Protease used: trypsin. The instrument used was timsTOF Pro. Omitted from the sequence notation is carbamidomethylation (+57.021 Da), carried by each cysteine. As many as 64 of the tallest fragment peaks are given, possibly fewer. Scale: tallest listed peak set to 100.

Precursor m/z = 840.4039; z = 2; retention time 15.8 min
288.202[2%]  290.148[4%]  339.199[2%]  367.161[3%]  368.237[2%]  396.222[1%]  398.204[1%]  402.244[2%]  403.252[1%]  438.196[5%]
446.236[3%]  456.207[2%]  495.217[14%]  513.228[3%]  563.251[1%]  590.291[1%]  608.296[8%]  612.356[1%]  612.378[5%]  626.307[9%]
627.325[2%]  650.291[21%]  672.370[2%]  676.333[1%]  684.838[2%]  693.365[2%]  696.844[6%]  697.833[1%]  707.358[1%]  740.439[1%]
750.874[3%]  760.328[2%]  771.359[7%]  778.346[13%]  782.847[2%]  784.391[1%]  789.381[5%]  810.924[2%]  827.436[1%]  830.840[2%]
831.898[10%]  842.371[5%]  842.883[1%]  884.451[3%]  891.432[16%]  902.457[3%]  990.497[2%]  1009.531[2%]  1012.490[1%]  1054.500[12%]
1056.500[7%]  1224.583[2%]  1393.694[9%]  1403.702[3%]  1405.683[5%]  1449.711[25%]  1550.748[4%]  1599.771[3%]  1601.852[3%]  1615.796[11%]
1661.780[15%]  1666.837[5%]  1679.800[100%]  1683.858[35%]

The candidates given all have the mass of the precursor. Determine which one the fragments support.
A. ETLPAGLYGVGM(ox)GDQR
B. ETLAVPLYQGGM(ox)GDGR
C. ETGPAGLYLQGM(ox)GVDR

C fits best. Matches among the b and y ions: 4 for A, 2 for B and 15 for C.

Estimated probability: 99%
Fragment annotation: precursor (1679.800) | y14 (1449.711) | y6 (650.291) | y8 (891.432) | b6-H2O (495.217) | y7 (778.346) | y9 (1054.500) | precursor-NH3^2+ (831.898) | b7 (626.307) | b7-H2O (608.296) | b8-H2O (771.359) | y13^2+ (696.844) | b8 (789.381) | b5-H2O (438.196) | y15 (1550.748) | y2 (290.148) | b9-H2O (884.451) | b6 (513.228) | b4-H2O (367.161) | y4 (446.236) | b9 (902.457) | y11 (1224.583) | y9-CH4SO (990.497) | y7-H2O (760.328) | b5 (456.207) | internal PAGL (339.199) | y8-CH4SO (827.436) | b10-H2O (1012.490)